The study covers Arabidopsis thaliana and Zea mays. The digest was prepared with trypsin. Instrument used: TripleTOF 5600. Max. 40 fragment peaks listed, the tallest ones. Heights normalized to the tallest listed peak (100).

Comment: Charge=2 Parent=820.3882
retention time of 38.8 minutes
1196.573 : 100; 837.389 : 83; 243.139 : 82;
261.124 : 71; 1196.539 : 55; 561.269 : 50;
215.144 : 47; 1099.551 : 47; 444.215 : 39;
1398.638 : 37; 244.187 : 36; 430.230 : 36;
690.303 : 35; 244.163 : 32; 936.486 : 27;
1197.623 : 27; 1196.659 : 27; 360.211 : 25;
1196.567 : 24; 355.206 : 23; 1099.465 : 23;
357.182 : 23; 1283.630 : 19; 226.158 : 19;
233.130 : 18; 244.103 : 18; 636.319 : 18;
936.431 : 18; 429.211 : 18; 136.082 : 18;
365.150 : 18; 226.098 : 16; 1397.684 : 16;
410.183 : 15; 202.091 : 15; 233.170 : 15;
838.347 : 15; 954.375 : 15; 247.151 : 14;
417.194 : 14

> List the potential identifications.
IENSPYVFEMGEPK
How sure: 99%
Alternatives: none

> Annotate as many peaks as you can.
244.163 [y2]; 430.230 [y4]; 561.269 [y5]; 690.303 [y6]; 837.389 [y7]; 936.431 [y8]; 1099.551 [y9]; 1196.567 [y10]; 1283.630 [y11]; 1397.684 [y12]; 243.139 [b2]; 357.182 [b3]; 444.215 [b4]; 226.158 [y2-18]; 355.206 [y3-18]; 410.183 [y7-18^2]; 215.144 [a2]; 233.130 [int. PY-28]; 247.151 [int. VF]; 261.124 [int. PY]

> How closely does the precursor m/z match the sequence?
The computed m/z is 820.3873; the error is therefore +1.2 ppm.

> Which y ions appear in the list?
y2, y4, y5, y6, y7, y8, y9, y10, y11 and y12.

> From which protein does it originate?
Transmembrane 9 superfamily member (Zm00014a_011452, A0A8J8Y610, Zea mays), residues 87 to 100 (other genes whose proteins hold it: 4).

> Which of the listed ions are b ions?
b2, b3 and b4.